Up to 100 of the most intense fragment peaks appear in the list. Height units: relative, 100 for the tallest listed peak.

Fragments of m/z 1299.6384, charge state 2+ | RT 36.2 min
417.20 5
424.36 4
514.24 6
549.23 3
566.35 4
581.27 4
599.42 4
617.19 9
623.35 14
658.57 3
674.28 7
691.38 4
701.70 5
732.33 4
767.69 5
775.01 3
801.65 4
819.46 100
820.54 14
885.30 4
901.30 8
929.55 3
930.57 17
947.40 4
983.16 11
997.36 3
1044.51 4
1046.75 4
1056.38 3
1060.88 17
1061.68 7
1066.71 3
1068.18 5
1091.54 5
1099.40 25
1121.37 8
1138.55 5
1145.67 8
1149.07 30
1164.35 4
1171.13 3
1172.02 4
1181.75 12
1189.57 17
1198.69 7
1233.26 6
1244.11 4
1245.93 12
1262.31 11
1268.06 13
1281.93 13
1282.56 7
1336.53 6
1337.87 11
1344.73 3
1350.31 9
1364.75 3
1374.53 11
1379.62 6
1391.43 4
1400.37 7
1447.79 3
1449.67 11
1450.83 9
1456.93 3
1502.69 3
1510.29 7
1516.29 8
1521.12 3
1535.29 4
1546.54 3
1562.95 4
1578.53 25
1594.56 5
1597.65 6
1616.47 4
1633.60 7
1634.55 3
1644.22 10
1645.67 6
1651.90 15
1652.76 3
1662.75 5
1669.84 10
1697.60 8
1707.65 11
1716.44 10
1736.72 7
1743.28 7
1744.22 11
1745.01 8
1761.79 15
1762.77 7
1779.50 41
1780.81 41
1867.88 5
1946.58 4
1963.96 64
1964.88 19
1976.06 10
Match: TTVVSM(ox)PC(cam)QELFELQPVGYQQK
Estimated probability: 99%
Calculated mass: 2597.2506 Da
Error: +4.5 ppm
Explained intensity: 51%
Protein: Transketolase (Tb08.11J15.550, Q57YL8)
Position in protein: 573-594
Species: Trypanosoma brucei
Measured neutral mass: 2597.262 Da
Stretches of unproven order: S5-M6, C8-Q9, E13-L14, P16-V17, Y19-K22
Marked peaks:
| m/z | ion |
|---|---|
| 566.35 | y4 |
| 623.35 | y5 |
| 819.46 | y7 |
| 947.40 | y8 |
| 1189.57 | y10 |
| 1336.53 | y11 |
| 1449.67 | y12 |
| 1578.53 | y13 |
| 1963.96 | y16 |
| 1099.40 | y18²⁺ |
| 1149.07 | y19²⁺ |
| 1198.69 | y20²⁺ |
| 732.33 | b7 |
| 1262.31 | b11 |
| 1651.90 | b14 |
| 1779.50 | b15 |
| 1976.06 | b17 |
| 549.23 | y4-NH3 |
| 929.55 | y8-H2O |
| 930.57 | y8-NH3 |
| 617.19 | b6-H2O |
| 1633.60 | b14-H2O |
| 1761.79 | b15-H2O |
| 1121.37 | a10 |
| 820.54 | y7+i |
| 1450.83 | y12+i |
| 1652.76 | b14+i |
| 1964.88 | y16+i |

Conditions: Organism: Trypanosoma brucei. Sample conditions: material: cell lysate; treatment: affinity pull-down with TbUMSBP2 bait; extract: high-salt eluate, SDS-PAGE gel band, tryptic digest. Proteolysis was carried out with trypsin. Acquired on LTQ Orbitrap with CID. Fragment masses are of low resolution, good to about 0.5 m/z.